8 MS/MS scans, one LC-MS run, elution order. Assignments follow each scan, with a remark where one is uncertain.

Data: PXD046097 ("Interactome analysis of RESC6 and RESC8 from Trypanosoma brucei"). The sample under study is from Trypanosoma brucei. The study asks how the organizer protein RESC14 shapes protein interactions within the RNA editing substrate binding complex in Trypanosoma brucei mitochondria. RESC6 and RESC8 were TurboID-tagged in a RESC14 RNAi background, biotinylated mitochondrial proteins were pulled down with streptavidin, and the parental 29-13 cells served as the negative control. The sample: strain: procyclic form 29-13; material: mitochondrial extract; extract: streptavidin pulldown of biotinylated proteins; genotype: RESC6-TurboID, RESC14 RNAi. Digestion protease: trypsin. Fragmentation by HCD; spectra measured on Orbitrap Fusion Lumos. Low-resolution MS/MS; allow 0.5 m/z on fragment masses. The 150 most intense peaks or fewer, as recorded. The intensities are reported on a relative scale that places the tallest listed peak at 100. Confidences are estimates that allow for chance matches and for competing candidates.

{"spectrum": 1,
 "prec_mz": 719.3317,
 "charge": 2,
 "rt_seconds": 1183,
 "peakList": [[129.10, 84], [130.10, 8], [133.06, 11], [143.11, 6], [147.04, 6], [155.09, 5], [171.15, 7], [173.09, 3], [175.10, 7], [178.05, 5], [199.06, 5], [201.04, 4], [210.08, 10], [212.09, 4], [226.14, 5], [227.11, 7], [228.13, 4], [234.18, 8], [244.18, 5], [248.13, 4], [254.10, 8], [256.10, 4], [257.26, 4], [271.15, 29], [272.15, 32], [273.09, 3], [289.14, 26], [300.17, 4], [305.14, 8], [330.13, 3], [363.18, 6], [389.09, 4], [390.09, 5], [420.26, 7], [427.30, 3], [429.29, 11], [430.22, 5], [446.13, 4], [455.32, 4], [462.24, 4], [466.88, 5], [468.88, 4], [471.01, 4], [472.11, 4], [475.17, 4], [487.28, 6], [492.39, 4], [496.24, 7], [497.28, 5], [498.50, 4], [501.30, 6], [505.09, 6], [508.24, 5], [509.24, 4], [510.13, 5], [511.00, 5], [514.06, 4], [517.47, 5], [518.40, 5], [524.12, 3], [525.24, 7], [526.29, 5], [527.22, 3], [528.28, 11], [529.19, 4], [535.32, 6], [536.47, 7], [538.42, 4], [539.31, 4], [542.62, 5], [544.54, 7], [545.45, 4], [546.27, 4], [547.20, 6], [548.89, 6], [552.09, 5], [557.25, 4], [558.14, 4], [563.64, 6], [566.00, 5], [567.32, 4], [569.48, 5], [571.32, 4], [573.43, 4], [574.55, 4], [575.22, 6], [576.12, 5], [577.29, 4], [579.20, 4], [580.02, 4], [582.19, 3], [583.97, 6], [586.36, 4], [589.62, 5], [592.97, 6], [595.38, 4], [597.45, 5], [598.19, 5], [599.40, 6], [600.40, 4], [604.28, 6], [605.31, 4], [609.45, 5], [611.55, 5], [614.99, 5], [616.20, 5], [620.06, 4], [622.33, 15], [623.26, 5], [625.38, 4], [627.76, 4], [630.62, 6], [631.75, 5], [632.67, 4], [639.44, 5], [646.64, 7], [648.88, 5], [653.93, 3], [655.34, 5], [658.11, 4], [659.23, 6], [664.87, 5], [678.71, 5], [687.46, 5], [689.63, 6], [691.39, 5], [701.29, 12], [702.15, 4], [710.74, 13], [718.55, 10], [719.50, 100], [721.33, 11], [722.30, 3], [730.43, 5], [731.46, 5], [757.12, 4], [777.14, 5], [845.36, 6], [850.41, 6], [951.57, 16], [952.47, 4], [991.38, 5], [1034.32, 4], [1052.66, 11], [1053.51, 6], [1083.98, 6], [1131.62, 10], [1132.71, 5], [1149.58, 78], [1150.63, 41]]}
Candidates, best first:
  C(+57.02)KPTTEVSDDASK: 99%
Error: +2.4 ppm
Explained intensity: 37%
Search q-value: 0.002
Source protein: DUF7759 domain-containing protein (Tb04.3M17.610, Q584J4)
Taxon: Trypanosoma brucei
Cleavage: one end was not made by the enzyme
Annotated peaks: 129.10: y1-H2O, 133.06: a1, 234.18: y2, 271.15: b2-H2O, 272.15: b2-NH3, 289.14: b2, 305.14: y3, 420.26: y4, 487.28: b4, 535.32: y5, 571.32: b5-NH3, 604.28: y6-H2O, 622.33: y6, 623.26: y6 M+1, 721.33: y7, 722.30: y7 M+1, 850.41: y8, 951.57: y9, 952.47: y9 M+1, 1052.66: y10, 1053.51: y10 M+1, 1131.62: y11-H2O, 1132.71: y11-H2O M+1, 1149.58: y11, 1150.63: y11 M+1

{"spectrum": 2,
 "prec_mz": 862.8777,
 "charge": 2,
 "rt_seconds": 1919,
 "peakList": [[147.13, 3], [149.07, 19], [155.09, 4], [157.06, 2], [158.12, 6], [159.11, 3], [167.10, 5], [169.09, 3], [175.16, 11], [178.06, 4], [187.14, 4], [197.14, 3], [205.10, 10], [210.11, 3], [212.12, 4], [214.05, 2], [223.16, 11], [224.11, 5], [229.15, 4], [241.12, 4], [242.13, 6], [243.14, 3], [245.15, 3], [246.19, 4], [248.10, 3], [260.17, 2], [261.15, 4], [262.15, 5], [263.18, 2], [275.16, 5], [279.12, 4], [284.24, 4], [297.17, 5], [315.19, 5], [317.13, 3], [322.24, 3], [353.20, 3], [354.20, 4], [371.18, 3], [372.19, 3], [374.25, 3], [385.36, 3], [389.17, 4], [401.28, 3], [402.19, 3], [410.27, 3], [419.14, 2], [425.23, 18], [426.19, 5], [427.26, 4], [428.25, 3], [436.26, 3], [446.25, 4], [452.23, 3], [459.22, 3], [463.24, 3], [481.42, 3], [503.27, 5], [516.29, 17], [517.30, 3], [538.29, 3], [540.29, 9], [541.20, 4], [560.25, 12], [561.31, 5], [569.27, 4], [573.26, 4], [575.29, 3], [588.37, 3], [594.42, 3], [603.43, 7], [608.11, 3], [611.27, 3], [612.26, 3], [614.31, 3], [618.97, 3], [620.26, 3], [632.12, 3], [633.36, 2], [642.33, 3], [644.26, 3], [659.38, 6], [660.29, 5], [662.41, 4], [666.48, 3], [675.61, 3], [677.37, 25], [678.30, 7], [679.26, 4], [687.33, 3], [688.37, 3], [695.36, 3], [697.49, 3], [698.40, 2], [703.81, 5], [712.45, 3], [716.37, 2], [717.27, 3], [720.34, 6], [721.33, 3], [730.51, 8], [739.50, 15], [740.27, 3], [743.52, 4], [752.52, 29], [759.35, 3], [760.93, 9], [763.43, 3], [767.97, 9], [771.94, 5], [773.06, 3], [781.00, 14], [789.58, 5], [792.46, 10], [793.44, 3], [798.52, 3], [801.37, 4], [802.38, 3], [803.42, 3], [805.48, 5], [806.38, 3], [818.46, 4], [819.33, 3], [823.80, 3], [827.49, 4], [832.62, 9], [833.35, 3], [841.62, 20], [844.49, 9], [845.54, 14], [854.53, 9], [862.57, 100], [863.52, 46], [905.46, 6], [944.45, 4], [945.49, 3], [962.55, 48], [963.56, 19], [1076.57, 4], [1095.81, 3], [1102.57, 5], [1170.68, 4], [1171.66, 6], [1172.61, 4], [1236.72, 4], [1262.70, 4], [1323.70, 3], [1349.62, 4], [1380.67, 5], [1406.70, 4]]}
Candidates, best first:
  FGPGSC(+57.02)R(+0.98)GLDHDYSR: 90%
Error: +2.1 ppm
Explained intensity: 27%
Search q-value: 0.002
Annotated peaks: 158.12: y1-NH3, 175.16: y1, 187.14: b2-H2O, 205.10: b2, 245.15: y2-NH3, 262.15: y2, 284.24: b3-H2O, 425.23: y3, 426.19: y3 M+1, 446.25: b5, 540.29: y4, 541.20: y4 M+1, 560.25: y9^2, 588.37: b6-H2O, 659.38: y5-H2O, 677.37: y5, 678.30: y5 M+1, 760.93: y13^2, 763.43: b7, 789.58: y14^2, 792.46: y6, 793.44: y6 M+1, 803.42: b8-NH3, 905.46: y7, 944.45: y8-H2O, 962.55: y8, 963.56: y8 M+1, 1102.57: y9-NH3, 1349.62: y11-NH3

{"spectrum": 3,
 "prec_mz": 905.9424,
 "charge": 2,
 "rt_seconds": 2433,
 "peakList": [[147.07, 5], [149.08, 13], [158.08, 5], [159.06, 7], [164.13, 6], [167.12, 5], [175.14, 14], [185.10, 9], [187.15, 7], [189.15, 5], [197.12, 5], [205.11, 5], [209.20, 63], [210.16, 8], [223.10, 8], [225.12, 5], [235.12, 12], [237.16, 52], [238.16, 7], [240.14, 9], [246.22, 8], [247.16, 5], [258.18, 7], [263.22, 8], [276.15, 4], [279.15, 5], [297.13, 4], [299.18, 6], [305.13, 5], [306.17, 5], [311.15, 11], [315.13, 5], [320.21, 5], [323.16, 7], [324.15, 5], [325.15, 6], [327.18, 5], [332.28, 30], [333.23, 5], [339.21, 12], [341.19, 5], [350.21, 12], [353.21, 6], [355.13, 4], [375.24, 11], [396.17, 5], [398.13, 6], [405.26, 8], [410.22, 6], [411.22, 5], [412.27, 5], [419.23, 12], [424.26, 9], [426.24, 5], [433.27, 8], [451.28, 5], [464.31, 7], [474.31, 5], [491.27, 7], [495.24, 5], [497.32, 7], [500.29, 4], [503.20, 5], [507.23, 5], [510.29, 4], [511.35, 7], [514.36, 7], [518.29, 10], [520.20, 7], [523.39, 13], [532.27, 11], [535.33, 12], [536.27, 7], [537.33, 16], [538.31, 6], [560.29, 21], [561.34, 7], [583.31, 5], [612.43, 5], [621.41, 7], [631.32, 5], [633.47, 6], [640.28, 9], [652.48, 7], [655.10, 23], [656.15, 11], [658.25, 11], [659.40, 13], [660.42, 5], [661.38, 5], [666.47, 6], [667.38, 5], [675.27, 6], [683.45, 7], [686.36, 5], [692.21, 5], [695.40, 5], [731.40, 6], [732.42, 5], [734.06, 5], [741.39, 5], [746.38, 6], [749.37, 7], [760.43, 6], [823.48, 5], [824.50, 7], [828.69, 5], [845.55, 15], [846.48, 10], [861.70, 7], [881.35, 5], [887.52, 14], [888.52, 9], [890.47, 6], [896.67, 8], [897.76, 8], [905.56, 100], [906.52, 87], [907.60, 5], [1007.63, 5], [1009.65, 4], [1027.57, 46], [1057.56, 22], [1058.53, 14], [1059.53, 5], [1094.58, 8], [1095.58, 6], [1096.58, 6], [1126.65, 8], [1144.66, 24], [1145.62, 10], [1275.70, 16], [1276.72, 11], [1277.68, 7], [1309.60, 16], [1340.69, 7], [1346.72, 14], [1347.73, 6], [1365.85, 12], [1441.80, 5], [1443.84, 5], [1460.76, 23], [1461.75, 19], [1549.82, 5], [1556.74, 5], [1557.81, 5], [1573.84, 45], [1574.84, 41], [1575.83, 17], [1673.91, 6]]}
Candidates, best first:
  HVLNAMSPDVAHSFER at M+1: 99%
Explained intensity: 33%
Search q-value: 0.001
Source protein: Uncharacterized protein (Tb04.1H19.1160, Q584C9)
Taxon: Trypanosoma brucei
Annotated peaks: 175.14: y1, 209.20: a2, 237.16: b2, 332.28: b3-H2O, 350.21: b3, 433.27: y3-H2O, 451.28: y3, 464.31: b4, 518.29: b5-NH3, 535.33: b5, 538.31: y4, 666.47: b6, 675.27: y5, 746.38: y6, 845.55: y7, 846.48: y7 M+1, 896.67: precursor-H2O^2, 1057.56: y9, 1058.53: y9 M+1, 1126.65: y10-H2O, 1144.66: y10, 1145.62: y10 M+1, 1275.70: y11, 1276.72: y11 M+1, 1346.72: y12, 1347.73: y12 M+1, 1460.76: y13, 1461.75: y13 M+1, 1573.84: y14, 1574.84: y14 M+1

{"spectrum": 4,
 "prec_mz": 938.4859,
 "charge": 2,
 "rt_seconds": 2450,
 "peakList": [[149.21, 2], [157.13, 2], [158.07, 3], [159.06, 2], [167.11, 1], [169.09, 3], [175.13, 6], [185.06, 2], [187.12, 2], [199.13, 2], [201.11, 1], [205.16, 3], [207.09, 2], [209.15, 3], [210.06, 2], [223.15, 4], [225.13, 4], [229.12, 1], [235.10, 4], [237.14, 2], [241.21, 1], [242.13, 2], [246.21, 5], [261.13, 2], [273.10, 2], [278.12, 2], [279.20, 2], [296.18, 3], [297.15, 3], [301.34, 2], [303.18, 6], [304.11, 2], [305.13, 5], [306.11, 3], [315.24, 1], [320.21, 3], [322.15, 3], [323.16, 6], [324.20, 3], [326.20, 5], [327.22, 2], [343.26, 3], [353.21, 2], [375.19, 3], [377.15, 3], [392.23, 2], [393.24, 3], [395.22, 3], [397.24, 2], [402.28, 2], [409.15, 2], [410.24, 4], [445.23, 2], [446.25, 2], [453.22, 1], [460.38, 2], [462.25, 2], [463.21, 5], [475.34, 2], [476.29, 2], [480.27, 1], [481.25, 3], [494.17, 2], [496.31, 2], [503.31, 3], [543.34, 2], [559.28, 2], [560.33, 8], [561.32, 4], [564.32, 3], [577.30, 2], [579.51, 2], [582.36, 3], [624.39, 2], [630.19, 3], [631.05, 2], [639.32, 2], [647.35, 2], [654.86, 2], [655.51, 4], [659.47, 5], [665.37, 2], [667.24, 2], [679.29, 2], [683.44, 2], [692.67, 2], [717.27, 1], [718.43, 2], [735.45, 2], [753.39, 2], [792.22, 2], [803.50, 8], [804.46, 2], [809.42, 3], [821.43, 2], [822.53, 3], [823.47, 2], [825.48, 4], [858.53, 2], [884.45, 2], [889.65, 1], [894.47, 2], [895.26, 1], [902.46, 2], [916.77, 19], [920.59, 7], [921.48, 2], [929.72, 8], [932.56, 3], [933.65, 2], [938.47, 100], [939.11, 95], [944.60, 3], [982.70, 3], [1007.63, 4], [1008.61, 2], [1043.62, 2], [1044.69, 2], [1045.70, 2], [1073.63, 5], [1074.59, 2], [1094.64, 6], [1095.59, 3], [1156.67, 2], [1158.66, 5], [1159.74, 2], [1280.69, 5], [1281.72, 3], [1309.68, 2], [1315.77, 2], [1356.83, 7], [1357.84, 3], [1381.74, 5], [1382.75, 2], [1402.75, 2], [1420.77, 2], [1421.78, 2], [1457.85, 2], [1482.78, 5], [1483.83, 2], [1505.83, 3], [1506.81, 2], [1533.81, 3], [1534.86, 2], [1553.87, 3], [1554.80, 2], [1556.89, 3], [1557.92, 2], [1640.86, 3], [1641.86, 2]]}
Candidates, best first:
  YRVTPTPEEPYSLPAR: 99%
Error: +2.4 ppm
Explained intensity: 18%
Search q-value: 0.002
Source protein: Uncharacterized protein (Tb07.5F10.840, Q57UM3)
Taxon: Trypanosoma brucei
Cleavage: one end was not made by the enzyme
Annotated peaks: 157.13: y1-H2O, 175.13: y1, 229.12: y2-NH3, 246.21: y2, 303.18: b2-NH3, 320.21: b2, 326.20: y3-NH3, 343.26: y3, 402.28: b3-NH3, 503.31: b4-NH3, 543.34: y5, 718.43: b6, 803.50: y7, 804.46: y7 M+1, 929.72: precursor-H2O^2, 932.56: y8, 933.65: y8 M+1, 944.60: b8, 1043.62: y9-H2O, 1073.63: b9, 1074.59: b9 M+1, 1158.66: y10, 1159.74: y10 M+1, 1315.77: b11-H2O, 1356.83: y12, 1357.84: y12 M+1, 1402.75: b12-H2O, 1420.77: b12, 1421.78: b12 M+1, 1457.85: y13, 1533.81: b13, 1534.86: b13 M+1, 1556.89: y14, 1557.92: y14 M+1

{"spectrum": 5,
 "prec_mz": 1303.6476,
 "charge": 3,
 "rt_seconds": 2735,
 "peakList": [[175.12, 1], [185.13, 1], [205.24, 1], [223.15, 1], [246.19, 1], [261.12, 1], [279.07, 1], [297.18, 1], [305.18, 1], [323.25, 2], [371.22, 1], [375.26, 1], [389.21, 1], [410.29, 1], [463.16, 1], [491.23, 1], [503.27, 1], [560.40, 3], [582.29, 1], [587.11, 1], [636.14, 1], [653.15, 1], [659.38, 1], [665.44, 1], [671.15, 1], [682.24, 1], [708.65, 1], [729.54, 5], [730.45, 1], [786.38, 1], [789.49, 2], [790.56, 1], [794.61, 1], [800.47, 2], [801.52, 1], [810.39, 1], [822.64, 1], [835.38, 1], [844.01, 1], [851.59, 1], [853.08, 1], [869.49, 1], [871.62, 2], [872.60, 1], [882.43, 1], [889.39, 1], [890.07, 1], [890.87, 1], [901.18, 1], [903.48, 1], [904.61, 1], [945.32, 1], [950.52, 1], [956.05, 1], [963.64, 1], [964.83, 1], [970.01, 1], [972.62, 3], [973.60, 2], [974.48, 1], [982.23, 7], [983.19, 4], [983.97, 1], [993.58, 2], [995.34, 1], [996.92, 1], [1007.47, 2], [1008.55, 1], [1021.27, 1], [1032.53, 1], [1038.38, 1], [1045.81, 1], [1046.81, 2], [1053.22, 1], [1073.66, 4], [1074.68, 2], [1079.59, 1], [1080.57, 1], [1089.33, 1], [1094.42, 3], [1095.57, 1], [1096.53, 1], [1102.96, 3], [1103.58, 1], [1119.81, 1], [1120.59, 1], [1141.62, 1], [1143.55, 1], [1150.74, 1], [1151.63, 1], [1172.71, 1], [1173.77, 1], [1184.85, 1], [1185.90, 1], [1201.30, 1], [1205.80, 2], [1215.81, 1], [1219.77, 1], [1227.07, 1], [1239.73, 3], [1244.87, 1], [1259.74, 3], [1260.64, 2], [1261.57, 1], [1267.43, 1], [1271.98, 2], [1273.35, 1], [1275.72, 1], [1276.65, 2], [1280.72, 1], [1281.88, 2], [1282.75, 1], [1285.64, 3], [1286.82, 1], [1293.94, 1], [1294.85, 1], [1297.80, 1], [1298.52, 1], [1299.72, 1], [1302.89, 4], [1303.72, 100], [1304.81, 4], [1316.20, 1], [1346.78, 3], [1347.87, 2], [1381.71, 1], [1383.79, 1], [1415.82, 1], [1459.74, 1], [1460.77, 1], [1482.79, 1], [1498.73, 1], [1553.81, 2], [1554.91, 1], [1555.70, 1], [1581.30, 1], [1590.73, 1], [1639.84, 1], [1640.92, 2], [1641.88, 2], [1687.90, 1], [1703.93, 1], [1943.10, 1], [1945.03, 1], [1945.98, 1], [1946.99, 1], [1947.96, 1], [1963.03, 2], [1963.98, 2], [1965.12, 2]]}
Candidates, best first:
  IIC(+57.02)GTHGAGIVAHQTAVNSSDNPM(+15.99)LSSVTTAAPAADLSR at M+2: 55%
  IIC(+57.02)GTHGAGIVAHQTAVNSSDN(+0.98)PM(+15.99)LSSVTTAAPAADLSR at M+1: 20%
  IIC(+57.02)GTHGAGIVAHQTAVN(+0.98)SSDNPM(+15.99)LSSVTTAAPAADLSR at M+1: 20%
A deamidated peptide is hard to tell from a heavier isotope of the unmodified one.
Source protein: Uncharacterized protein (Tb11.47.0024, Q387C7)
Taxon: Trypanosoma brucei
Annotated peaks, assuming the first: 175.12: y1, 375.26: y3, 708.65: b14^2, 729.54: y7, 730.45: y7 M+1, 794.61: b16^2, 800.47: y8, 801.52: y8 M+1, 810.39: b8, 844.01: b17^2, 871.62: y9, 872.60: y9 M+1, 901.18: b18^2, 972.62: y10, 973.60: y10 M+1, 1073.66: y11, 1074.68: y11 M+1, 1079.59: b11, 1080.57: b11 M+1, 1102.96: b22^2, 1150.74: b12, 1151.63: b12 M+1, 1172.71: y12, 1259.74: y13, 1260.64: y13 M+1, 1346.78: y14, 1347.87: y14 M+1, 1415.82: b14, 1703.93: y17

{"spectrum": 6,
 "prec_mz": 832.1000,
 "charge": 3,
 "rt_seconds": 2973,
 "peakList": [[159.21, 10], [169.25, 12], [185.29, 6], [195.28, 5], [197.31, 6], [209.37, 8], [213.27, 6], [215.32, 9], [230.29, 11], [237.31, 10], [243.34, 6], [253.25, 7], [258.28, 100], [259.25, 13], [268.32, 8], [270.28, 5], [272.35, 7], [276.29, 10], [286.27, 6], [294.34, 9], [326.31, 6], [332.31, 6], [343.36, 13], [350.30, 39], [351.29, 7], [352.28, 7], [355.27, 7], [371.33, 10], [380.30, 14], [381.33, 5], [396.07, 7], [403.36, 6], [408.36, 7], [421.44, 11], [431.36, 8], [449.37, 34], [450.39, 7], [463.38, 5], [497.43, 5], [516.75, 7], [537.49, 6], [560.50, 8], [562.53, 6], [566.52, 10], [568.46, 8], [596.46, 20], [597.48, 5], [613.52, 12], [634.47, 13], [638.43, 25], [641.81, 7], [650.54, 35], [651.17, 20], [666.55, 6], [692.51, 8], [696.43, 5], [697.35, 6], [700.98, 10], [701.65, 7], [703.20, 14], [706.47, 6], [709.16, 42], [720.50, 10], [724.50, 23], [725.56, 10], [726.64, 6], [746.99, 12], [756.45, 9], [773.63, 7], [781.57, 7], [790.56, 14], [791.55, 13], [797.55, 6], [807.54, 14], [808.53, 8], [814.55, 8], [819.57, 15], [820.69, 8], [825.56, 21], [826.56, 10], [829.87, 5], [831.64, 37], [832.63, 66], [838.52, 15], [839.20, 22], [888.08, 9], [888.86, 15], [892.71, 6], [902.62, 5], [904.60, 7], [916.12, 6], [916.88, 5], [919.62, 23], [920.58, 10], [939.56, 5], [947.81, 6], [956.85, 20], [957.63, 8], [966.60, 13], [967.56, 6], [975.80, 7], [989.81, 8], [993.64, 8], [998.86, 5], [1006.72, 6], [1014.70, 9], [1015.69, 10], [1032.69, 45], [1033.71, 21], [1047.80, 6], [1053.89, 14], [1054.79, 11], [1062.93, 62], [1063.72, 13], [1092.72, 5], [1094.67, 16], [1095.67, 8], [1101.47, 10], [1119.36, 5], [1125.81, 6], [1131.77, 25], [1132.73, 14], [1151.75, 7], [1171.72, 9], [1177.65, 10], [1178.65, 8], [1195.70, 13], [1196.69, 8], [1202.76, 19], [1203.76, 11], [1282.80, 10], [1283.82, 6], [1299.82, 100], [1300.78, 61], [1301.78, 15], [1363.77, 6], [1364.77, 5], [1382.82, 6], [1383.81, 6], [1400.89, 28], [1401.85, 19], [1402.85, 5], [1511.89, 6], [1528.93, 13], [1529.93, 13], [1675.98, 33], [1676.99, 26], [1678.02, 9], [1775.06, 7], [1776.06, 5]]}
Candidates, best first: unknown

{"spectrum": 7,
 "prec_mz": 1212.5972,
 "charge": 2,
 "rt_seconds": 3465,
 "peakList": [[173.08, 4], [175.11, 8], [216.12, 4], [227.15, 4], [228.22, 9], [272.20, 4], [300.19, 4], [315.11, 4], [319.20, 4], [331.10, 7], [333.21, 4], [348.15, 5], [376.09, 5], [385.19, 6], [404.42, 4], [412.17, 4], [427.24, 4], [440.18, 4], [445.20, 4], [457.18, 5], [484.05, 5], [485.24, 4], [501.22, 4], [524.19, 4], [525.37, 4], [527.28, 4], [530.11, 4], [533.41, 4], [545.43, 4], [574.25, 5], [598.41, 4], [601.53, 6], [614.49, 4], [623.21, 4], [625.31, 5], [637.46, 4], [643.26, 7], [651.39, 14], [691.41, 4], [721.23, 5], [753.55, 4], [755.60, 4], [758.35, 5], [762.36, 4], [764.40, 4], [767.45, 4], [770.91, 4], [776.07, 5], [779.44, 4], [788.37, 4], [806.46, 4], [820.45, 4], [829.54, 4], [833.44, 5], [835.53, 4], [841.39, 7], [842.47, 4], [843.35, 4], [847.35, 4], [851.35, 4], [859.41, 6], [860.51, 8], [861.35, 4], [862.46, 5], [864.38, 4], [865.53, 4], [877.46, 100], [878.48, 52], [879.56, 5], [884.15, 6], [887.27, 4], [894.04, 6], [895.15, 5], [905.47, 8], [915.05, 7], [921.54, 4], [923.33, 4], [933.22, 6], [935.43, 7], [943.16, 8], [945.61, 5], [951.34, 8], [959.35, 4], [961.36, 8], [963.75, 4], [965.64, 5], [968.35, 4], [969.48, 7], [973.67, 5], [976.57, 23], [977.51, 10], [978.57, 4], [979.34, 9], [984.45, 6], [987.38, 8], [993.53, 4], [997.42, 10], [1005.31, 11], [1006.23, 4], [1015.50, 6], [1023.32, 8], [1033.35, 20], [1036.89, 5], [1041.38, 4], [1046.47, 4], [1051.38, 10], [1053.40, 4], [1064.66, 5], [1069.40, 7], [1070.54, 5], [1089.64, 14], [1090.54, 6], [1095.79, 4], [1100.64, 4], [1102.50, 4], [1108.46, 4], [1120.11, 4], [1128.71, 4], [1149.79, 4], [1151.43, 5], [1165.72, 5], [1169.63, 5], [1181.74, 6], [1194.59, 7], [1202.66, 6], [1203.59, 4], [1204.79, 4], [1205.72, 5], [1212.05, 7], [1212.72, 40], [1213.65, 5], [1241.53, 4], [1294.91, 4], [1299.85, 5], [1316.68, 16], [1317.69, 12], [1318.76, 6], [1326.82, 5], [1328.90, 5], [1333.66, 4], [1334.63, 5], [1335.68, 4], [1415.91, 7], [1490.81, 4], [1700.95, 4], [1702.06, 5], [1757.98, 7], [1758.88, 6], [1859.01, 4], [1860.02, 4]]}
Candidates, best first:
  MAQSFTGGNNVNLLVPEGQFGSR at M+1: 80%
  MAQSFTGGN(+0.98)NVNLLVPEGQFGSR: 10%
A deamidated peptide is hard to tell from a heavier isotope of the unmodified one.
Source protein: DNA topoisomerase 2 (TOP2, P12531)
Taxon: Trypanosoma brucei
Annotated peaks, assuming the first: 319.20: y3, 651.39: y6, 877.46: y8, 878.48: y8 M+1, 976.57: y9, 977.51: y9 M+1, 1089.64: y10, 1202.66: y11, 1316.68: y12 or b13-H2O, 1334.63: b13, 1335.68: b13 M+1, 1415.91: y13, 1700.95: y16, 1757.98: y17, 1758.88: y17 M+1, 1859.01: y18, 1860.02: y18 M+1

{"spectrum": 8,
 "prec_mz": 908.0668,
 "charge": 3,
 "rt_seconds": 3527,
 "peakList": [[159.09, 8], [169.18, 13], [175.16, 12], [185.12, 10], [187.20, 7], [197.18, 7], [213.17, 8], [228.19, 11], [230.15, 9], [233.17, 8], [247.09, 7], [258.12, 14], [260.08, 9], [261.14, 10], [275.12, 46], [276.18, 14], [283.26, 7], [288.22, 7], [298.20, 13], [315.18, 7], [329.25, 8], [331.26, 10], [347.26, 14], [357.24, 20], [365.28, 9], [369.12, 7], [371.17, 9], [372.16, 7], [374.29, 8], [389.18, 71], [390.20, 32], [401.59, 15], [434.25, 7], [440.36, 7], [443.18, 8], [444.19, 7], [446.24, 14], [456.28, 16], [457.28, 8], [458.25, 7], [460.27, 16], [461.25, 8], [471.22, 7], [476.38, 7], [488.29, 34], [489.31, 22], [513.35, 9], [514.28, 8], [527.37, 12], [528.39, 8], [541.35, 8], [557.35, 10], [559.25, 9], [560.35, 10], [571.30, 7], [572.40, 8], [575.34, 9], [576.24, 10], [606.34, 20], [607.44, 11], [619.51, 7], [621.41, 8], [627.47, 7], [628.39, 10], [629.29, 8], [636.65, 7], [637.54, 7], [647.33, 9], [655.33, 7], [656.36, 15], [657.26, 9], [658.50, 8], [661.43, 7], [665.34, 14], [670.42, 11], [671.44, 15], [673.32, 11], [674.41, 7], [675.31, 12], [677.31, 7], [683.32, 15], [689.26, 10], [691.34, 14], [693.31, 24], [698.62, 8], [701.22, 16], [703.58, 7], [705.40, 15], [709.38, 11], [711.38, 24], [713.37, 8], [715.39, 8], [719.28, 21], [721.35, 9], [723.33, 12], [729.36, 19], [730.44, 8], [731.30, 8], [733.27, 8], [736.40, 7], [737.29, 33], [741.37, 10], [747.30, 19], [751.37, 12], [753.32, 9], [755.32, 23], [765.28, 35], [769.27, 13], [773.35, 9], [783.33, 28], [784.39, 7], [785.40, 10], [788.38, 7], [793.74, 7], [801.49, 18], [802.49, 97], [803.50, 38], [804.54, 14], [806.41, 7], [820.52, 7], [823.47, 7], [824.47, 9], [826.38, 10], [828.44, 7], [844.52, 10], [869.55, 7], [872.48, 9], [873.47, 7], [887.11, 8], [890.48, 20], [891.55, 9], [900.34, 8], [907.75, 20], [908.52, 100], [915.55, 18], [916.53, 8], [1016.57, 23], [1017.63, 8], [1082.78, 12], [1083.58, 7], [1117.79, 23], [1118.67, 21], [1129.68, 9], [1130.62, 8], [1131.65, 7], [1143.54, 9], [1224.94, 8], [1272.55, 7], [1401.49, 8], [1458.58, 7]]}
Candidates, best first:
  NC(+57.02)NVAGDNFEEEGFTTLPVC(+57.02)VAEK + a sodium ion in place of a proton (+21.982 Da) (site open): 90%
Source protein: Uncharacterized protein (Tb10.26.0630, Q389K6)
Taxon: Trypanosoma brucei
Annotated peaks: 247.09: a2, 258.12: b2-NH3 or y2-H2O, 275.12: b2, 276.18: y2, 329.25: y3-H2O, 347.26: y3, 371.17: b3-H2O, 389.18: b3, 446.24: y4, 460.27: a4, 471.22: b4-NH3, 488.29: b4, 559.25: b5, 606.34: y5, 661.43: y12^2, 701.22: b12^2, 705.40: y6, 753.32: b7, 785.40: y7-NH3, 802.49: y7, 915.55: y8, 916.53: y8 M+1, 1016.57: y9, 1017.63: y9 M+1, 1082.78: y19^2, 1143.54: b10, 1272.55: b11, 1401.49: b12, 1458.58: b13